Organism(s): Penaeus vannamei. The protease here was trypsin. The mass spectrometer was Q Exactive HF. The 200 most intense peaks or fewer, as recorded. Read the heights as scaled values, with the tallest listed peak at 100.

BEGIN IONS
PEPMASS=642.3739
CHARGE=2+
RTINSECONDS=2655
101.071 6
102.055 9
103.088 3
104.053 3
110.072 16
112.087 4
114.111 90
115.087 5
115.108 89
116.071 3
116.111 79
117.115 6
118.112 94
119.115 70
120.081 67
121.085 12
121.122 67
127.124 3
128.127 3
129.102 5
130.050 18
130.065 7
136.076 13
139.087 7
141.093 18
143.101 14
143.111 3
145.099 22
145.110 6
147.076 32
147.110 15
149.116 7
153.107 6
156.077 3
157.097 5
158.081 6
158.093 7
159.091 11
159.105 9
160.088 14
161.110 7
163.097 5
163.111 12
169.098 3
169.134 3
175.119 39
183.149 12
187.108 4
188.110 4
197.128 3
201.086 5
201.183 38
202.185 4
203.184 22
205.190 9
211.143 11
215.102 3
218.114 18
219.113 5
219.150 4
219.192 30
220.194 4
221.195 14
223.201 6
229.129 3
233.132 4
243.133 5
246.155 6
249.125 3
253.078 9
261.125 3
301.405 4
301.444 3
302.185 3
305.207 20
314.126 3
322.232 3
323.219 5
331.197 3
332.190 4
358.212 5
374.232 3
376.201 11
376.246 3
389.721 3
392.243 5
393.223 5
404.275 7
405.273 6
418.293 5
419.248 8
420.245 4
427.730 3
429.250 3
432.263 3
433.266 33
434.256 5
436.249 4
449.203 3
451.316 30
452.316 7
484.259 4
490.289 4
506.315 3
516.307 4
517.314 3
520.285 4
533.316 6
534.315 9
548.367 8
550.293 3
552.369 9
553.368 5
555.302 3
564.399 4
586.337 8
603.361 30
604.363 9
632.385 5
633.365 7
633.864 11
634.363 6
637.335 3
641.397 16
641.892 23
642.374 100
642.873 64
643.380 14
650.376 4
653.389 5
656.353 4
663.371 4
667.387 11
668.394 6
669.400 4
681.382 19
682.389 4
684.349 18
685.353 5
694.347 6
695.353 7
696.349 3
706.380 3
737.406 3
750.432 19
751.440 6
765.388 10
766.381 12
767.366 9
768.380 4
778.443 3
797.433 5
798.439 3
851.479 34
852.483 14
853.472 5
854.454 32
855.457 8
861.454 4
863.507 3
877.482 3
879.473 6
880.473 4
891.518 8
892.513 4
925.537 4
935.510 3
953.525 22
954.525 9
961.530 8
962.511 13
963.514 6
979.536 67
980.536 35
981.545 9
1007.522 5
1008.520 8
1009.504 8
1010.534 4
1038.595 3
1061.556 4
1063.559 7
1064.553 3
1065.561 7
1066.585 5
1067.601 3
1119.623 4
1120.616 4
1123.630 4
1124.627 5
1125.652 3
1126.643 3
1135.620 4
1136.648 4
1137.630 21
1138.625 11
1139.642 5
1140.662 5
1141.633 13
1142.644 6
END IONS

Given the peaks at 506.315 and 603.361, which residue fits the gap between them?
Gap 97.046: proline (P), residue mass 97.053.

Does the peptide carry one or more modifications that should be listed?
Yes. What should be reported: an iTRAQ 8-plex tag on the N-terminus.

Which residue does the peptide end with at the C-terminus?
R (arginine).

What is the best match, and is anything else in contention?
(+304.21)-QTFPIFAR
Chance of being right: 99%

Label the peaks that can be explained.
175.12  y1 +R
246.16  y2 +A
393.22  y3 +F
506.32  y4 +I
603.36  y5 +P
302.19  y5++
750.43  y6 +F
851.48  y7 +T
433.27  b1 +(+304.21)-Q
534.32  b2 +T
681.38  b3 +F
778.44  b4 +P
891.52  b5 +I
1038.60  b6 +F
158.09  y1-NH3
229.13  y2-NH3
376.20  y3-NH3
586.34  y5-NH3
516.31  b2-H2O
663.37  b3-H2O
405.27  a1
653.39  a3
633.37  parent-H2O++
633.86  parent-NH3++
642.37  parent++
358.21  internal-FPI
429.25  internal-PIFA
101.07  imm Q
112.09  imm R-NH3
114.11  tag reporter
115.11  tag reporter
116.11  tag reporter
117.12  tag reporter
118.11  tag reporter
119.12  tag reporter
121.12  tag reporter
517.31  b2-H2O M+1
604.36  y5 M+1
634.36  parent-NH3++ M+1
642.87  parent++ M+1
643.38  parent++ M+2
682.39  b3 M+1
751.44  y6 M+1
852.48  y7 M+1